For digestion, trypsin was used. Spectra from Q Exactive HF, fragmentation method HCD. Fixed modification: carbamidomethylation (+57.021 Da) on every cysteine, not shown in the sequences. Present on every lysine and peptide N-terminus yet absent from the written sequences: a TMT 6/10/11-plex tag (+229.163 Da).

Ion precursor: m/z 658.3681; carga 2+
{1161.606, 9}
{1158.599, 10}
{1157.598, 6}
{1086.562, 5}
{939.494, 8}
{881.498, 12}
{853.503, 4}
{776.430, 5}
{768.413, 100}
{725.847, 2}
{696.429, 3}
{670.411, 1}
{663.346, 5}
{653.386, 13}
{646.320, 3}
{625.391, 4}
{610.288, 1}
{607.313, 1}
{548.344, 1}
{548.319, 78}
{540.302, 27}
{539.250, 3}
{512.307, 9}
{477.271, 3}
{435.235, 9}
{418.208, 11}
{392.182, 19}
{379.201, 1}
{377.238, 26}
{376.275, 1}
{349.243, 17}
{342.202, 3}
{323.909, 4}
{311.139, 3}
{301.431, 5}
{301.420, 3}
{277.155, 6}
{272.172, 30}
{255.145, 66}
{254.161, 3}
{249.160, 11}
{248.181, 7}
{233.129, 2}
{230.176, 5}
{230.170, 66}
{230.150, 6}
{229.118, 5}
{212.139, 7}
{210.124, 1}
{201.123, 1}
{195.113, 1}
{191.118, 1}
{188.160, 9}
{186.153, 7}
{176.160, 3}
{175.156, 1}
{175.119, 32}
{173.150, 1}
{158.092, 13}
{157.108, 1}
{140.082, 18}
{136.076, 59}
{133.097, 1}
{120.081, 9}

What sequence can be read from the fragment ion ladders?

Precursor: m/z 658.3681; charge: 2+; neutral mass: 1314.722 Da.

y ladder (C-terminus first), start = water + proton (19.018):
y1 175.119: +156.101 = R
y2 272.172: +97.053 = P
y3 435.235: +163.063 = Y
y4 548.319: +113.084 = L/I
y5 663.346: +115.027 = D
y6 776.430: +113.084 = L/I
y7 939.494: +163.064 = Y
Spacing between the final y ion and MH+: 376.23 = F with the terminal +229.16

b series, N-terminal end first, starting from the mass of a proton (1.007):
b1 377.238: +376.231 = F with the terminal +229.16
b2 540.302: +163.064 = Y
b3 653.386: +113.084 = L/I
b4 768.413: +115.027 = D
b5 881.498: +113.085 = L/I
Gap from the last b ion to MH+ - H2O: 416.22 = a gap of unknown composition

Matched peptide: FYLDLYPR. Calculated mass: 1314.718 Da. These steps cannot tell L from I.

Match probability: 0.99
Peaks accounted for: 120.08 F immonium, 136.08 Y immonium, 157.11 y1-H2O, 158.09 y1-NH3, 175.12 y1, 201.12 int. LD-CO, 229.12 int. LD, 230.17 intact tag, 249.16 int. YL-CO, 254.16 y2-H2O, 255.15 y2-NH3, 272.17 y2, 277.16 int. YL, 342.20 int. LDL, 349.24 a1, 377.24 b1, 392.18 int. YLD, 418.21 y3-NH3, 435.24 y3, 512.31 a2, 540.30 b2, 548.32 y4, 625.39 a3, 646.32 y5-NH3, 653.39 b3, 663.35 y5, 768.41 b4, 776.43 y6, 853.50 a5, 881.50 b5, 939.49 y7